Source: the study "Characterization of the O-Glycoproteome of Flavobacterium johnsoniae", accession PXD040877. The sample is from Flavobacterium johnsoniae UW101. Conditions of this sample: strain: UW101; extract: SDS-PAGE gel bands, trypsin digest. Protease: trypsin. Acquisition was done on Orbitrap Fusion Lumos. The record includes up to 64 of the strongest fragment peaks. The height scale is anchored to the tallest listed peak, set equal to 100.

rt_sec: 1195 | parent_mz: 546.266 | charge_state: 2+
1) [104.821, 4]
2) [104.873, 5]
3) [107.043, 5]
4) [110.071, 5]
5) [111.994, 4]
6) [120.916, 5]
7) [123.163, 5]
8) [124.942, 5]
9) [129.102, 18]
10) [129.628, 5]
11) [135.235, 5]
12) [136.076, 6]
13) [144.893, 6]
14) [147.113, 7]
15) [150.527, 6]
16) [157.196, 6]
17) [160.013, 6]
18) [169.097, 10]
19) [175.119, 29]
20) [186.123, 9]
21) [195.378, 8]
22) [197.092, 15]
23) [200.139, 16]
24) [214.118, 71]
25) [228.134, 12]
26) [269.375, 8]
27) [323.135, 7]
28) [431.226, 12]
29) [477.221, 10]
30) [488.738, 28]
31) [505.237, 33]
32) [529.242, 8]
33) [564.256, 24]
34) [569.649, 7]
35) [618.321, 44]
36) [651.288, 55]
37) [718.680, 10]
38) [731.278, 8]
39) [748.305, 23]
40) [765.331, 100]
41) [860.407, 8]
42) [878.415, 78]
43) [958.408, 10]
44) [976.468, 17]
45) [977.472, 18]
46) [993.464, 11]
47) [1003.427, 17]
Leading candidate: VNLNSSC(+71.04)QR
Chance of being right: 75%
Lower-ranked matches: other (25%)
Precursor neutral mass: 1090.517 Da
Explained peaks: 175.12 y1 | 186.12 a2 | 197.09 b2-NH3 | 200.14 internal NL-CO | 214.12 b2 | 228.13 internal NL | 477.22 y3 | 564.26 y4 | 651.29 y5 | 748.31 y6-NH3 | 765.33 y6 | 860.41 y7-H2O | 878.42 y7